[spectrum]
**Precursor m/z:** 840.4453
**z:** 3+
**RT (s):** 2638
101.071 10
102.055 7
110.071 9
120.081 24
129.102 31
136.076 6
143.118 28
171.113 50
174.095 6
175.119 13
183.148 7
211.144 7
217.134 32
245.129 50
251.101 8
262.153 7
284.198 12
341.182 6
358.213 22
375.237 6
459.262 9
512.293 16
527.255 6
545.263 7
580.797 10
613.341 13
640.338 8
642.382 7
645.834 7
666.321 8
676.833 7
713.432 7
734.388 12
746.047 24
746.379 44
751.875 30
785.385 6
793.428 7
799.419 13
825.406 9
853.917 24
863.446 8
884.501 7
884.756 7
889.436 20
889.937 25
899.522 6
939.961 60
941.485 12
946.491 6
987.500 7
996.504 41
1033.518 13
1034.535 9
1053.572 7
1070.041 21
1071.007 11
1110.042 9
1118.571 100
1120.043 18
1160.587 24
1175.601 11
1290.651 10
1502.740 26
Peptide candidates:
  AVIPFITAGFPDKESFWTHLSR, 99%
Formula: C120H175N29O31
Theoretical neutral mass: 2518.3009 Da
Precursor mass error: +5.2 ppm
Cleavages seen: 18 of 21
Protein's organism: Akkermansia muciniphila
Measured neutral mass: 2518.314 Da
Order not shown by the fragments: A1-V2, P11-D12, K13-E14
Fragment matches:
mz,ion
102.055,imm E
110.071,imm H
120.081,imm F
143.118,a2
171.113,b2
175.119,y1
183.148,internal IP-CO
211.144,internal IP
245.129,y2-NH3
262.153,y2
284.198,b3
341.182,internal PDK
358.213,y3-NH3
375.237,y3
459.262,internal PFIT
512.293,y4
613.341,y5
645.834,y10(2+)
746.047,y19(3+)
746.379,y19(3+) 13C
751.875,y12(2+)
799.419,y6
825.406,y13(2+)
853.917,y14(2+)
889.436,y15(2+)
889.937,y15(2+) 13C
939.961,y16(2+)
946.491,y7
987.500,y17-H2O(2+)
996.504,y17(2+)
1033.518,y8
1070.041,y18(2+)
1110.042,y19-NH3(2+)
1118.571,y19(2+)
1290.651,y10
1502.740,y12

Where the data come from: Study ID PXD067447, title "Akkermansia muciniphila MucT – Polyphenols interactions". Sample species: Akkermansia muciniphila ATCC BAA-835. enzyme=trypsin. Instrument: Orbitrap Exploris 480, HCD.